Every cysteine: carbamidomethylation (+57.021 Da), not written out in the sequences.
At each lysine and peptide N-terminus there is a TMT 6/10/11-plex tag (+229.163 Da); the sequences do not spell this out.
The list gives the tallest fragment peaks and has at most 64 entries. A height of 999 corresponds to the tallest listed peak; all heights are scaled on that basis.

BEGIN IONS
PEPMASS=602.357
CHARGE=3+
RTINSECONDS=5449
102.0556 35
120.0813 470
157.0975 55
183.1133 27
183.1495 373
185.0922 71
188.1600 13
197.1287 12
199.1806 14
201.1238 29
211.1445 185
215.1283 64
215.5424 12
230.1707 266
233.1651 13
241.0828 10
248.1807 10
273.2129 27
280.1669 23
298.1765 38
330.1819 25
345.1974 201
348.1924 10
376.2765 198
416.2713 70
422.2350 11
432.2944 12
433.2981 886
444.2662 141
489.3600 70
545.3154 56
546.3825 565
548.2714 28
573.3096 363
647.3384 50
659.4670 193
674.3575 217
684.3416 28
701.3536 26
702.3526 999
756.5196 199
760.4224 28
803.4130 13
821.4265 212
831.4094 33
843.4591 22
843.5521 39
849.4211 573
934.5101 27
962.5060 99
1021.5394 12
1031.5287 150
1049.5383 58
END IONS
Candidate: DVEEFLSPLLGK
Confidence: 0.99
Modified residues: only the fixed ones
Formula: C78[13C]8H139N15[15N]2O24
Calculated mass: 1804.0388 Da
Share of listed intensity explained: 94%
Bond coverage: 11 of 11
Organism: Mus musculus
Order not fixed by the main ion series: none
What each peak is: imm E at 102.0556, imm F at 120.0813, int. SP-28 at 157.0975, int. LS-18 at 183.1133, int. PL-28 at 183.1495, int. SP at 185.0922, int. LS at 201.1238, int. PL at 211.1445, intact tag at 230.1707, int. LSP-18 at 280.1669, int. LSP at 298.1765, int. FLS-18 at 330.1819, b1 at 345.1974, int. FLS at 348.1924, y1 at 376.2765, a2 at 416.2713, y2 at 433.2981, b2 at 444.2662, a3 at 545.3154, y3 at 546.3825, b3 at 573.3096, y4 at 659.4670, a4 at 674.3575, b4-18 at 684.3416, b4 at 702.3526, y5 at 756.5196, a5 at 821.4265, b5-18 at 831.4094, y6 at 843.5521, b5 at 849.4211, a6 at 934.5101, b6 at 962.5060, a7 at 1021.5394, b7-18 at 1031.5287, b7 at 1049.5383

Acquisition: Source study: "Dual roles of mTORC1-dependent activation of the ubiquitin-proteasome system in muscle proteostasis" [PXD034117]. The sample material stems from Mus musculus. Sample details: material: skeletal muscle. Digestion was done with trypsin. Instrument for these spectra: Q Exactive HF.